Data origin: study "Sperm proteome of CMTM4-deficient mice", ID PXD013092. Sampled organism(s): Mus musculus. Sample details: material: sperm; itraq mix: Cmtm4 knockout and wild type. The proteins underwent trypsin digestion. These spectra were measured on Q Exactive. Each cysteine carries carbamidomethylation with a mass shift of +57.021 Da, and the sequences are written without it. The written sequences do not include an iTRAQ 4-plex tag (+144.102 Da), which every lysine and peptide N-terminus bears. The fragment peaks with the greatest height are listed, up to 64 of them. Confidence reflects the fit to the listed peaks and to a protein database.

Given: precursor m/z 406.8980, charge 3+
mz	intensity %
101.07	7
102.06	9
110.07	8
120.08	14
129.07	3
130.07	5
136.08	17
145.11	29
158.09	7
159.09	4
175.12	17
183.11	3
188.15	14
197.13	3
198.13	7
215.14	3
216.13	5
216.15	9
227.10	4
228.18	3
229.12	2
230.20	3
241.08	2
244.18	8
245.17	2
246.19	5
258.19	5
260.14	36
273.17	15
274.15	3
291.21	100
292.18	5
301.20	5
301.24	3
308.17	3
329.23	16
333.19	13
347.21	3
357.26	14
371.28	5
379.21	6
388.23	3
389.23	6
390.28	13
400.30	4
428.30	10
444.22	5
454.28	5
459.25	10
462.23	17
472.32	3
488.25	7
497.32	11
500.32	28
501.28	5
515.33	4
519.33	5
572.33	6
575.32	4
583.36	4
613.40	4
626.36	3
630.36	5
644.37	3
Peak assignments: y1+ +R at 175.12, y3+ +GT at 333.19, y4+ +E at 462.23, y5+ +I at 575.32, b1+ +A at 216.15, b2+ +L at 329.23, b3+ +V at 428.30, b4+ +S at 515.33, b5+ +E at 644.37, y1-NH3+ at 158.09, y4-H2O+ at 444.22, b4-H2O+ at 497.32, b5-H2O+ at 626.36, a1+ at 188.15, a2+ at 301.24, a3+ at 400.30, imm(E) at 102.06, intact tag at 145.11
Peptide matches:
* ALVSEIEGTR - firm
Mods: only the fixed ones; Share of listed intensity explained: 30%; Source protein: Coiled-coil domain-containing protein 39 (Ccdc39, Q9D5Y1); Residues: 418-427; Organism: Mus musculus; Observed mass: 1217.672 Da; Order not shown by the fragments: G8-T9